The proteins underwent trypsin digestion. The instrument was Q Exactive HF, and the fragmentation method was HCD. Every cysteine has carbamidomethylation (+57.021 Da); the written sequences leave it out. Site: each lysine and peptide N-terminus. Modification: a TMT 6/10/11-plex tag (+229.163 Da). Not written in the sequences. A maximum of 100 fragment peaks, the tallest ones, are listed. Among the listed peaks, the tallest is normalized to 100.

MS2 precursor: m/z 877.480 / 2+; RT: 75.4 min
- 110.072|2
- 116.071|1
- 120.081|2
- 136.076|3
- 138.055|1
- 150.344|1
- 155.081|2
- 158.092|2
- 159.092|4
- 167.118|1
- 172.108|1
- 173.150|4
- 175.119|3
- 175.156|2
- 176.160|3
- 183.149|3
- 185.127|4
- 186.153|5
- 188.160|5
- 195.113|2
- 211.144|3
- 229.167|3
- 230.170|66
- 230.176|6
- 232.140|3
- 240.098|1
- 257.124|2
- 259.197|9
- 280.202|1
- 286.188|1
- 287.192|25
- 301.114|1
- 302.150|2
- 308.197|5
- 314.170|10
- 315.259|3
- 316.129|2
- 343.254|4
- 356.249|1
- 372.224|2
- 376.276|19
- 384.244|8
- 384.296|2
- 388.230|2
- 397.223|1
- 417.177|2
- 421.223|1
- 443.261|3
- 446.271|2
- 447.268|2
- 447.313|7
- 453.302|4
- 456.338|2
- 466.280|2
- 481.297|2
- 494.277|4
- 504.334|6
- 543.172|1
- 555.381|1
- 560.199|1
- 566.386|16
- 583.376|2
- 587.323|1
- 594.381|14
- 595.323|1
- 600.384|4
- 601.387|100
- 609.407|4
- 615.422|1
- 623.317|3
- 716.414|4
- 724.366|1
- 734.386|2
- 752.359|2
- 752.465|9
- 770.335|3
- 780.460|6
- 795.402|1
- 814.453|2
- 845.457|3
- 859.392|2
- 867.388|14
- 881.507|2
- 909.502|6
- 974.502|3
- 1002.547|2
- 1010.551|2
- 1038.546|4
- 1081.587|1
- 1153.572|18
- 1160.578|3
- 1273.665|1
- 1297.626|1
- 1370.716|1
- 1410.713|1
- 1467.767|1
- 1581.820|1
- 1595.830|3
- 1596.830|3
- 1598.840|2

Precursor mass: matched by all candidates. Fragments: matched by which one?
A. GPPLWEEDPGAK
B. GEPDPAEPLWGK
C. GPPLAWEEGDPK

Selected: A, GPPLWEEDPGAK. b and y ions with a match: 20 for A, 4 for B and 10 for C.

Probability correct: 99%
Peak assignments: internal PG = 155.08 | immonium W = 159.09 | internal PP-CO = 167.12 | internal PL-CO = 183.15 | internal PP = 195.11 | internal PL = 211.14 | whole tag = 230.17 | a1 = 259.20 | b1 = 287.19 | internal PPL = 308.20 | internal WE = 316.13 | a2 = 356.25 | y1 = 376.28 | b2 = 384.24 | internal PLW = 397.22 | y2 = 447.31 | a3 = 453.30 | b3 = 481.30 | internal PPLW = 494.28 | y3 = 504.33 | internal WEED = 560.20 | a4 = 566.39 | y4-H2O = 583.38 | b4 = 594.38 | y4 = 601.39 | internal PPLWE = 623.32 | y5 = 716.41 | y11++ = 734.39 | internal PPLWEE = 752.36 | a5 = 752.47 | internal PLWEED = 770.34 | b5 = 780.46 | y6 = 845.46 | a6 = 881.51 | b6 = 909.50 | y7 = 974.50 | a7 = 1010.55 | b7 = 1038.55 | b8 = 1153.57 | y8 = 1160.58 | y9 = 1273.67 | y10 = 1370.72 | y11 = 1467.77